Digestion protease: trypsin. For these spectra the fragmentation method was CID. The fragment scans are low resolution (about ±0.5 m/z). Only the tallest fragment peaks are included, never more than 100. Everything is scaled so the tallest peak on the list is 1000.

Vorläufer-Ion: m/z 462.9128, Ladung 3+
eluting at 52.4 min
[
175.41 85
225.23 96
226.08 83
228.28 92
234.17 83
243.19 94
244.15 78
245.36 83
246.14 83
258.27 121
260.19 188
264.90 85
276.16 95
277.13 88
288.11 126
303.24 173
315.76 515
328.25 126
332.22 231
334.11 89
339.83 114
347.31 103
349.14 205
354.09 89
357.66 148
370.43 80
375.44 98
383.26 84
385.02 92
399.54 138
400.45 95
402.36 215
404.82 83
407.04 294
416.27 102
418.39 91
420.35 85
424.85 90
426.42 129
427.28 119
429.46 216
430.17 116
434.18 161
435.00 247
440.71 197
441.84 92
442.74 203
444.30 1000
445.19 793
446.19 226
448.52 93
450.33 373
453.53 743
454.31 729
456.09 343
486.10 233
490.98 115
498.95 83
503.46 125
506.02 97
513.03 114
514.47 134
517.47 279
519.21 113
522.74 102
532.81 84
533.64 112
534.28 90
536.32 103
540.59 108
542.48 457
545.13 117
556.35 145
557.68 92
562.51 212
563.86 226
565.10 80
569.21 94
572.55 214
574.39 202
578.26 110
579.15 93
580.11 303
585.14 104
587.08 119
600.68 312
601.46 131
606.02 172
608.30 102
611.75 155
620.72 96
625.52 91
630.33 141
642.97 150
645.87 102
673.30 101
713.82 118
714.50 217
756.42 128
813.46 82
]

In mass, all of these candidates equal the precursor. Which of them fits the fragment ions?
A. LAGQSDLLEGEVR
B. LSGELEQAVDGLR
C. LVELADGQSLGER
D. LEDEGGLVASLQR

D fits best. b and y ions matched in the spectrum: 4 for A, 7 for B, 1 for C and 14 for D.

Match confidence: confident
Matched peaks:
  574.39 y5
  303.24 y2
  416.27 y3
  673.30 y6
  243.19 b2
  813.46 b8